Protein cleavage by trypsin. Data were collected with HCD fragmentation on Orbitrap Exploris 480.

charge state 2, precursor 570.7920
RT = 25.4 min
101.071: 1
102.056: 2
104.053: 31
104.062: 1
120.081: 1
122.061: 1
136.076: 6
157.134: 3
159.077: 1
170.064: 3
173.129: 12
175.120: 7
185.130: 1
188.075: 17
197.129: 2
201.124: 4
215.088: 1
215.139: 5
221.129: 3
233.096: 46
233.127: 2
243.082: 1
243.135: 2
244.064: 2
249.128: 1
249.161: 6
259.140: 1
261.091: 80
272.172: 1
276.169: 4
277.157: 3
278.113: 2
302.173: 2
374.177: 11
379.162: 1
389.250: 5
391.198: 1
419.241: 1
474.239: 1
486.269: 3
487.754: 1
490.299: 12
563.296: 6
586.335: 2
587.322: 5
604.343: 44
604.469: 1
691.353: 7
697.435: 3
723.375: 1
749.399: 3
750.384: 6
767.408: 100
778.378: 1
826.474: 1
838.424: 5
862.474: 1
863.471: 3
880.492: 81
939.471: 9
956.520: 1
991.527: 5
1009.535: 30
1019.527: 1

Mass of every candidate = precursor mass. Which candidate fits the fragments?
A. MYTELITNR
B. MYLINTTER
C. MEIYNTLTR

Option: C; peptide: MEIYNTLTR.

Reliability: 99%
Peak annotations: y1 175.120, y2 276.169, y3 389.250, y4 490.299, y5 604.343, y6 767.408, y7 880.492, y8 1009.535, b2 261.091, b3 374.177, y2-NH3 259.140, y5-H2O 586.335, y5-NH3 587.322, y6-H2O 749.399, y6-NH3 750.384, y7-H2O 862.474, y7-NH3 863.471, y8-H2O 991.527, b2-H2O 243.082, a2 233.096, internal TL-H2O 197.129, internal TL 215.139, internal EI 243.135, internal IY-CO 249.161, internal IY 277.157, internal YN 278.113, internal YNT 379.162, internal IYN 391.198, imm E 102.056, imm M 104.053, imm Y 136.076